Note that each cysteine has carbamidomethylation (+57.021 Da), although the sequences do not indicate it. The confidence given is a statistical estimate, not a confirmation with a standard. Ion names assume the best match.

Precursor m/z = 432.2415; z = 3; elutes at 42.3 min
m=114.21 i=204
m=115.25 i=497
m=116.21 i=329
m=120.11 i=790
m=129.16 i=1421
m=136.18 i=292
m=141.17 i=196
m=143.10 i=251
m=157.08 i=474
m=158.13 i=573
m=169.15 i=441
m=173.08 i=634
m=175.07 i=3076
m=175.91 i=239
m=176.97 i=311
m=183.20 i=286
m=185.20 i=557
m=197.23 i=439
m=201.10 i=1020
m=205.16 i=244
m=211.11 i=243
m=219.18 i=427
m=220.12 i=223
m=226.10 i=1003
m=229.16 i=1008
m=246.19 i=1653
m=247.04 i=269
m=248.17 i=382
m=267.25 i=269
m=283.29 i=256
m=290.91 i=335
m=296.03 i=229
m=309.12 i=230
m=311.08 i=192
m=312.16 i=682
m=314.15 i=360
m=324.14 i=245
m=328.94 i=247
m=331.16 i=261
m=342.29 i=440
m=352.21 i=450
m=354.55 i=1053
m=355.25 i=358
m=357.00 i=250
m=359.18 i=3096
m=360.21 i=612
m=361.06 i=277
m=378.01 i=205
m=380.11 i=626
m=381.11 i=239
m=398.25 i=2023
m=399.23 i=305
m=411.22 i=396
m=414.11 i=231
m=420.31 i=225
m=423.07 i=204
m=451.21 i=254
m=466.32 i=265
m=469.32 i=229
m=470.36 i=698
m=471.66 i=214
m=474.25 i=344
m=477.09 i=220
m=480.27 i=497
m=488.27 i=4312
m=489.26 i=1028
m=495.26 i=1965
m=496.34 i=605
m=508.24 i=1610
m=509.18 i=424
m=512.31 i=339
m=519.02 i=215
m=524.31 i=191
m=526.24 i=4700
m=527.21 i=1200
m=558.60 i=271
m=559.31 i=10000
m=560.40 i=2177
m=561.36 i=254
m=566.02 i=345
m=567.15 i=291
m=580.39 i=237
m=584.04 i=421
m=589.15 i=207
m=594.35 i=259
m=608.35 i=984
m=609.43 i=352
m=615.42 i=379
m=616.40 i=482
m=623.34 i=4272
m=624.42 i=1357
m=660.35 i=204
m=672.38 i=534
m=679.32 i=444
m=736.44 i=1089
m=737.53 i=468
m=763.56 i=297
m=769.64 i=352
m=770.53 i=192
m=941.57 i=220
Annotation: [(129.16, "b2"), (175.07, "y1"), (226.10, "b3"), (229.16, "y2-NH3"), (246.19, "y2"), (359.18, "y3"), (360.21, "y3+i"), (411.22, "b5"), (488.27, "y4"), (489.26, "y4+i"), (508.24, "b6-H2O"), (526.24, "b6"), (527.21, "b6+i"), (559.31, "y5"), (560.40, "y5+i"), (623.34, "b7"), (624.42, "b7+i"), (672.38, "y6"), (736.44, "b8"), (737.53, "b8+i"), (941.57, "y9")]
Possible peptides:
1. GAPKGDPLAELAR - 0.99
Theoretical neutral mass: 1293.7041 Da | Matched intensity: 59% | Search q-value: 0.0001 | Protein: SPOR domain-containing protein (TK0001_2310, A0A2N9ANN9) | Residues: 38-50 | Organism: Methylorubrum extorquens

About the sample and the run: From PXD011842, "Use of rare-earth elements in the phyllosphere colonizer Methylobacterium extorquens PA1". Sampled organism(s): Methylorubrum extorquens PA1. Recorded for this sample: strain: PA1; material: bacterial cells. Digestion enzyme: trypsin. Instrument = Orbitrap Fusion; fragmentation = HCD. Fragment tolerance: 0.5 m/z.